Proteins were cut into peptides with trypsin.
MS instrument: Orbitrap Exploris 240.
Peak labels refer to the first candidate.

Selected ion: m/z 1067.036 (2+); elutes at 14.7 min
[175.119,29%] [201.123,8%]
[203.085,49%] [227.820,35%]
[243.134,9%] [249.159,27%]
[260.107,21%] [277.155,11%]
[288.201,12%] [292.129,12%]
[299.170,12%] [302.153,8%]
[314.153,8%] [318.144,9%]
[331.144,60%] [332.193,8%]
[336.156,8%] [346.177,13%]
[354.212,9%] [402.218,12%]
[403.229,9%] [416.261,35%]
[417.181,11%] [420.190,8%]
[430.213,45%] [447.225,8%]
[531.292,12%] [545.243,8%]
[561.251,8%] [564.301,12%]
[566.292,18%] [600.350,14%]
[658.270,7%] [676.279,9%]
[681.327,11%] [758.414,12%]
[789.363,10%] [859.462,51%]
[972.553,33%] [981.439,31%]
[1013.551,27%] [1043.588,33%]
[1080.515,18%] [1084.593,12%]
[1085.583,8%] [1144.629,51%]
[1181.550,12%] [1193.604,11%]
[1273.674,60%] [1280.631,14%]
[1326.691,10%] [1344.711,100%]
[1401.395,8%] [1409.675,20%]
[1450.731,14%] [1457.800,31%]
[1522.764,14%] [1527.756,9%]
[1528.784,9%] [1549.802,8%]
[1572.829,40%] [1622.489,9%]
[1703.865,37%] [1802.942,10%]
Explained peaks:
- y1, 175.12
- y2, 288.20
- y3, 416.26
- y4, 531.29
- y6, 758.41
- y7, 859.46
- y8, 972.55
- y9, 1043.59
- y10, 1144.63
- y11, 1273.67
- y12, 1344.71
- y13, 1457.80
- y14, 1572.83
- y15, 1703.87
- y16, 1802.94
- b3, 260.11
- b4, 331.14
- b5, 430.21
- b6, 561.25
- b7, 676.28
- b8, 789.36
- y10-NH3++, 564.30
- y12-H2O, 1326.69
- b7-H2O, 658.27
- a5, 402.22
- int AM, 203.09
- int MAV, 302.15
- int AVMD, 417.18
Leading candidate: GAMAVMDIAETAITNLDQIR - 99%
Formula: C89H153N25O31S2; Calculated mass: 2132.0606 Da; Share of listed intensity explained: 63%; Order not shown by the fragments: G1-M3, N15-L16
Likely also present: YISTFLESLVNWDYANAK (2+), giving b2 277.16, y3 332.19, y4 403.23, y5 566.29, y8 981.44, y9 1080.52, y11 1280.63, y12 1409.68, y13 1522.76